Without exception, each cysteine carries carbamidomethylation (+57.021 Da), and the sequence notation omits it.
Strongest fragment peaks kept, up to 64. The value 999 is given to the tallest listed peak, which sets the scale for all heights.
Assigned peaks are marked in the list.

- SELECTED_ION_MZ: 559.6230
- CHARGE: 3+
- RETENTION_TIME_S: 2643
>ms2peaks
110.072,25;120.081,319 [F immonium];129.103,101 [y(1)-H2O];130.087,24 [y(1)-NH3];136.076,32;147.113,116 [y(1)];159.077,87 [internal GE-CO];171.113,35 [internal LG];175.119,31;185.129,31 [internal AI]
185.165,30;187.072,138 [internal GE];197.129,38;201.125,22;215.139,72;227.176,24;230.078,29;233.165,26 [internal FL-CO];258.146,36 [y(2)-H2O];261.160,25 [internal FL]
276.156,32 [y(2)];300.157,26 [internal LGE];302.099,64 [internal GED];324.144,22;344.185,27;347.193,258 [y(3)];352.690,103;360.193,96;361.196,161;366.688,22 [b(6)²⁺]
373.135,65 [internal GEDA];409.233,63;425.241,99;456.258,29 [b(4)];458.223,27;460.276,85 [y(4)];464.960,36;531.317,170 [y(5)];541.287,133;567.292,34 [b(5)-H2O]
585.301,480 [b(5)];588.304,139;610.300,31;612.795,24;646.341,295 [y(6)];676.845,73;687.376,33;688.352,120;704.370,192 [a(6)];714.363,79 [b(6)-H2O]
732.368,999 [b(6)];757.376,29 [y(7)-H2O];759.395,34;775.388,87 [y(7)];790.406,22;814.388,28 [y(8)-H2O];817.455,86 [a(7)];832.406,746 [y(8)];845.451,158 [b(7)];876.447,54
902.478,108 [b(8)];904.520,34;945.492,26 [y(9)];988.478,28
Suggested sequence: ERLGEFLGEDAIAEK
Confidence: 99%
Calculated monoisotopic mass: 1675.8417 Da | Precursor error: +3.2 ppm | Share of listed intensity explained: 75% | From protein: Spermatogenesis-associated protein 1 (SPATA1, Q5VX52) | Observed mass: 1675.847 Da | Residues whose order the peaks leave open: E1-G4

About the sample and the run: Source species: Homo sapiens. Peptides were produced with trypsin as the protease. The fragmentation method was HCD.